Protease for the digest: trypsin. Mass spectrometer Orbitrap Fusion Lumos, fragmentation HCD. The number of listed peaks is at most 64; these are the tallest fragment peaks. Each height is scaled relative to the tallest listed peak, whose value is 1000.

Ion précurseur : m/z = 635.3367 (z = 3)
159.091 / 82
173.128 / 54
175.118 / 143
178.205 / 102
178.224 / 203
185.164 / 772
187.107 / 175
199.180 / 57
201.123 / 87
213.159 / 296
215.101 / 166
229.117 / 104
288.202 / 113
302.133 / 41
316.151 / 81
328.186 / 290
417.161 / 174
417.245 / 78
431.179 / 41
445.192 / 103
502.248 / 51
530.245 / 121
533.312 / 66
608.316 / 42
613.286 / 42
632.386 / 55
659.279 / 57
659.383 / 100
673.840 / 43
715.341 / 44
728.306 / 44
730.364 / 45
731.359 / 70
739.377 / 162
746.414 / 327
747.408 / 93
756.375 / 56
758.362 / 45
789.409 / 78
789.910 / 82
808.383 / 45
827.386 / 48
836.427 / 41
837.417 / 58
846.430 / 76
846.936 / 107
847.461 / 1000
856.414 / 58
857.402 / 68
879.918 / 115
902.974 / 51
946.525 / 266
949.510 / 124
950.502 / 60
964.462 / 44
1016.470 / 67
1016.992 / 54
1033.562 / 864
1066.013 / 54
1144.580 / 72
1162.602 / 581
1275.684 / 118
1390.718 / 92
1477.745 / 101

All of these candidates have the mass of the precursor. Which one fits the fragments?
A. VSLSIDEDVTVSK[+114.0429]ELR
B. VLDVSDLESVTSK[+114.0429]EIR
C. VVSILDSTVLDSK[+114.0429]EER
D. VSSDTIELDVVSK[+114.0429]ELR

B, i.e. VLDVSDLESVTSK[+114.0429]EIR.

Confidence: secure, 99%
What each peak is: VT-CO internal at 173.128, y1 at 175.118, a2 at 185.164, VS internal at 187.107, VT internal at 201.123, b2 at 213.159, DV internal at 215.101, LD internal at 229.117, y2 at 288.202, DVS internal at 302.133, SDL internal at 316.151, b3 at 328.186, DVSD internal at 417.161, y3 at 417.245, SDLE internal at 445.192, y4 at 659.383, y12-H2O++ at 730.364, y12++ at 739.377, y5 at 746.414, y14-H2O++ at 837.417, y14++ at 846.430, y14++ isotope at 846.936, y6 at 847.461, y15++ at 902.974, y7 at 946.525, y8 at 1033.562, y9 at 1162.602, y10 at 1275.684, y11 at 1390.718, y12 at 1477.745